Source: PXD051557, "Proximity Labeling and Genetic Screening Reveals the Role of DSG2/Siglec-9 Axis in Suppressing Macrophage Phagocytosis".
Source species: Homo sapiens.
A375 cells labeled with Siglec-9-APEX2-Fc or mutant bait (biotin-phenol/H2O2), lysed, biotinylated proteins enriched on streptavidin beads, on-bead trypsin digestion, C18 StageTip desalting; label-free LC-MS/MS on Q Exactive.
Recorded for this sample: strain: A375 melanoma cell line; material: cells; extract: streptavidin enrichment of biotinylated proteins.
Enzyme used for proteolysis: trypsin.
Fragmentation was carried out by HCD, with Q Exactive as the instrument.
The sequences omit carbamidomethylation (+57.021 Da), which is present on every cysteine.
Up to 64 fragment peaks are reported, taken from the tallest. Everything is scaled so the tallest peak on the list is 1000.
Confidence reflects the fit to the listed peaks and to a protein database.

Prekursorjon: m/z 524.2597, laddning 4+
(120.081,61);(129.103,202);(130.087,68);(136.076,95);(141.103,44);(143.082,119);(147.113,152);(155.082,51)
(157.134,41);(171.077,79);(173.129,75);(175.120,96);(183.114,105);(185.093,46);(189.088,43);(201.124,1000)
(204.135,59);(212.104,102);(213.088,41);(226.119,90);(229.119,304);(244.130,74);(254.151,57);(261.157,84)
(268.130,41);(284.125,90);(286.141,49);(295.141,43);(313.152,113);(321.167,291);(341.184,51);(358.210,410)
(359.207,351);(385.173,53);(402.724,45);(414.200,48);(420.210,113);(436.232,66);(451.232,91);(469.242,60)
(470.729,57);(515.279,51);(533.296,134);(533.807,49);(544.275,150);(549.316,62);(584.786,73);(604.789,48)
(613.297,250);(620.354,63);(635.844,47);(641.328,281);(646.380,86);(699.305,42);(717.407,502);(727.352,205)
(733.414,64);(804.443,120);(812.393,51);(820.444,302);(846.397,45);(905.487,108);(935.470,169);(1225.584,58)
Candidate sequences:
- DIGSSSKDHLQGLDPGEPNK: 99%
Chemical formula: C87H140N26O34 | Bond coverage: 10 of 19 | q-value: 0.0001 | Protein match: G patch domain-containing protein 8 (GPATCH8, Q9UKJ3) | Residues: 594-613 | Species: Homo sapiens | Neutral mass: 2093.010 Da | Order not shown by the fragments: D1-I2, S4-Q11, L13-D14
Fragment ions: y1 (147.11), y2 (261.16), y3 (358.21), y4++ (244.13), y5 (544.28), y6 (641.33), y6++ (321.17), b2 (229.12), b3 (286.14), b11++ (584.79), b12 (1225.58), b12++ (613.30), b14++ (727.35), y1-H2O (129.10), y1-NH3 (130.09), y3-NH3 (341.18), y4-H2O (469.24), b3-H2O (268.13), b12-NH3++ (604.79), a2 (201.12), int(PG) (155.08), int(DP-CO) (185.09), int(PN) (212.10), int(DP) (213.09), int(PGE) (284.13), int(QGLD) (414.20), int(HLQG) (436.23)